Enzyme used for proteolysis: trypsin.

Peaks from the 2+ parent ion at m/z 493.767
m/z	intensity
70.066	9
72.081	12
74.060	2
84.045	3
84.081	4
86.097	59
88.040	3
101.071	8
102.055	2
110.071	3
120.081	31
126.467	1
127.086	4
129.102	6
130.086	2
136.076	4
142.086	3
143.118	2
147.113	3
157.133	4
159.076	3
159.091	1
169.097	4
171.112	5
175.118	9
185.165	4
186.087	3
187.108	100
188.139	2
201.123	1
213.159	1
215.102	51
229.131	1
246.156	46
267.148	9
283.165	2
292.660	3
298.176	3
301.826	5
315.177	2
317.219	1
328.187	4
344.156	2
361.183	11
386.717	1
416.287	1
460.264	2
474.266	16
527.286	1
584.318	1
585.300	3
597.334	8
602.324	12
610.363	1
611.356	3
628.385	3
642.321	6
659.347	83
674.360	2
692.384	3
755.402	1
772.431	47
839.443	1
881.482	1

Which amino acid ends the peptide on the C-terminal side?
R = arginine.

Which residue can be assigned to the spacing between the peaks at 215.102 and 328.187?
The gap equals 113.085 and corresponds to leucine or isoleucine (L/I), which has a residue mass of 113.084.

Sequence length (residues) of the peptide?
9 residues long.

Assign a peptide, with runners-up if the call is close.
{"DVLGQIDAR": 0.99}

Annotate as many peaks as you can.
mz,ion
72.081,imm V
84.045,imm Q-NH3
86.097,imm L/I
88.040,a1
101.071,imm Q
143.118,int LG-CO
171.112,int LG
175.118,y1
185.165,int VL-CO
186.087,int GQ
187.108,a2
213.159,int VL
215.102,b2
229.131,y2-NH3
246.156,y2
292.660,y5-H2O++
328.187,b3
344.156,y3-NH3
361.183,y3
386.717,y7++
474.266,y4
584.318,y5-H2O
585.300,y5-NH3
602.324,y5
642.321,y6-NH3
659.347,y6
755.402,y7-NH3
772.431,y7

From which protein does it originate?
Exocyst complex component SEC5 (SMACR_00854, A0A8S9A3H9), residues 850 to 858.

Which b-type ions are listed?
b2 and b3.